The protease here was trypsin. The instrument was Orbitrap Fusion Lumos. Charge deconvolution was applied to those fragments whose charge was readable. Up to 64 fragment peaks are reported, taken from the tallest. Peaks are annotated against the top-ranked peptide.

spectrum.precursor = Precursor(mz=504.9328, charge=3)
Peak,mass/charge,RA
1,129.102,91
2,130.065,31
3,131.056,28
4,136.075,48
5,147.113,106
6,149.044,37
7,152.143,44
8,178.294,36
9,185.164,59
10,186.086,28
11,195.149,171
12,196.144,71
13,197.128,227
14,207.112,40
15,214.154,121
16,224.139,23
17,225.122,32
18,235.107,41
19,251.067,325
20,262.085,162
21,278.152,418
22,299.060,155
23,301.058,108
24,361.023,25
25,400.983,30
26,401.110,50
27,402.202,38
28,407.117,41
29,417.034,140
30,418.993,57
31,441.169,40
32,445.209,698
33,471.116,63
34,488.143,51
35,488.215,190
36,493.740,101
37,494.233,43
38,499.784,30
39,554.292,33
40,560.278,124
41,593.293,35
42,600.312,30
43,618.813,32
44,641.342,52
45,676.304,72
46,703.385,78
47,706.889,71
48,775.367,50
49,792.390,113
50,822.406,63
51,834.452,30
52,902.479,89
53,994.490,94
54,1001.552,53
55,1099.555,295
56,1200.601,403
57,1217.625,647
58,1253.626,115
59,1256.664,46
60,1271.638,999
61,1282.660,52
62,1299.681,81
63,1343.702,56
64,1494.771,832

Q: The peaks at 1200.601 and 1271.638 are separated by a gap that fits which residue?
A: The gap amounts to 71.037; the matching residue is alanine (A) at residue mass 71.037.

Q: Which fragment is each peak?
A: 147.11 y1 +K, 278.15 y2 +M, 593.29 y5 +VTD, 792.39 y7 +AQ, 493.74 y8 2+ +H[+57.0215], 1099.56 y9 +L, 1200.60 y10 +T, 1271.64 y11 +A, 129.10 y1-H2O, 775.37 y7-NH3, 1253.63 y11-H2O, 224.14 b2-H2O, 225.12 b2-NH3, 703.39 b6-H2O, 902.48 b8-H2O, 1001.55 b9-H2O, 1217.63 b11-H2O, 214.15 a2

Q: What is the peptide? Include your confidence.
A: QIATLH[+57.0215]AQVTDMK [fairly high]

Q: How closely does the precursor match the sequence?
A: Calculated m/z: 504.9328; error: 0.0 ppm.

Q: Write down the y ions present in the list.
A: y1, y2, y5, y7, y8, y9, y10 and y11.

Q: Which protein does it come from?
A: Myosin-9 (Myh9, Q8VDD5), residues 1358 to 1370.

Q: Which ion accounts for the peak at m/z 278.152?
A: The peak at m/z 278.152 comes from y2, that is, the last 2 residues (MK), charge 1+.